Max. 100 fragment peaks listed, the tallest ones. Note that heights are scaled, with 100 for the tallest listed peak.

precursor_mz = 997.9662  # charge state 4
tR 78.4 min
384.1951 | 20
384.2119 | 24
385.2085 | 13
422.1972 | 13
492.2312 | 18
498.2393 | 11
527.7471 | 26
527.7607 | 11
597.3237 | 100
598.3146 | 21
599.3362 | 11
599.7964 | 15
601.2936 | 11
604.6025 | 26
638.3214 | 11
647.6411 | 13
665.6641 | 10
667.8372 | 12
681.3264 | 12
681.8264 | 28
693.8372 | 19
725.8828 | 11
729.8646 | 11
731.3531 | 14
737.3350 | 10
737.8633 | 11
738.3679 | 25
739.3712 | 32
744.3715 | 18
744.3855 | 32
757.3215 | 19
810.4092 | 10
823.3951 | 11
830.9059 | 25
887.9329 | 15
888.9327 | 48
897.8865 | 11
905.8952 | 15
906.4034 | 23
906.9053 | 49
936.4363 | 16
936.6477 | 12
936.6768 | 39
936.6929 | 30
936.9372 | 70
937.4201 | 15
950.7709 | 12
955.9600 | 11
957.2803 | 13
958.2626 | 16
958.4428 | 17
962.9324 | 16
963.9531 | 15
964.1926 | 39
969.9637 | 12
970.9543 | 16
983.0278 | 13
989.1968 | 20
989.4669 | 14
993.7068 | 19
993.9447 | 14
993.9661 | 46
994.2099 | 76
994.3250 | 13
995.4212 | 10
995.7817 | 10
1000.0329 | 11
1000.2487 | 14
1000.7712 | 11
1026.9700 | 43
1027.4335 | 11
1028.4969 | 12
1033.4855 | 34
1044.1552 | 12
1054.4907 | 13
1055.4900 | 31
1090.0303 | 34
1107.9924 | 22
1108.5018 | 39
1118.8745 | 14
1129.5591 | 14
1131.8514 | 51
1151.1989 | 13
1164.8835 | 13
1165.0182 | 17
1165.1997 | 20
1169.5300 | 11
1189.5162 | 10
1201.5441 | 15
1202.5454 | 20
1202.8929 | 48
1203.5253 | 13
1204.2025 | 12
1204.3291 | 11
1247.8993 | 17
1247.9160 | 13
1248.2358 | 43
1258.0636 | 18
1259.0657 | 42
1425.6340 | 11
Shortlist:
1. FVHNVFPYHGYLWNYGALPQTWEDPNHVDEDTK [confident]
Chemical formula: C187H250N46O53 | Theoretical neutral mass: 3987.8281 Da | Precursor mass error: +1.9 ppm | Bonds covered: 18 of 32 | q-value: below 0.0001 | Precursor neutral mass: 3987.836 Da | Order not fixed by the main ion series: F1-V2, P7-Y8, H9-G10, Y15-A17, P19-E23, P25-N26, H27-D29, E30-D31, T32-K33
Peaks accounted for:
y4 492.23
y7 2+ 422.20
y9 1054.49
y9 2+ 527.75
y10 1169.53
y15 2+ 905.90
y19 2+ 1107.99
y20 2+ 1165.02
y21 2+ 1258.06
y25 3+ 995.78
y30 3+ 1202.55
y31 3+ 1248.24
y31 4+ 936.44
b4 498.24
b5 597.32
b6 744.39
b10 2+ 599.80
b11 2+ 681.33
b12 2+ 737.86
b13 2+ 830.91
b14 2+ 887.93
b17 2+ 1033.49
b18 2+ 1090.03
b31 3+ 1247.90
b16-NH3 2+ 989.47
b19-H2O 2+ 1129.56
precursor-NH3 4+ 993.71
int. PYHGYL 731.35
y15 2+ iso1 906.40
y15 2+ iso2 906.91
y31 4+ iso1 936.69
y31 4+ iso2 936.94
precursor-NH3 4+ iso1 993.97
precursor-NH3 4+ iso2 994.21
y19 2+ iso1 1108.50

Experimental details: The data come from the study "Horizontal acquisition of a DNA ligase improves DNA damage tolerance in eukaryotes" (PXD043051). Sample from Adineta vaga. Conditions of this sample: material: whole animal soluble protein extract. Digestion was done with trypsin. For these measurements the instrument was timsTOF Pro.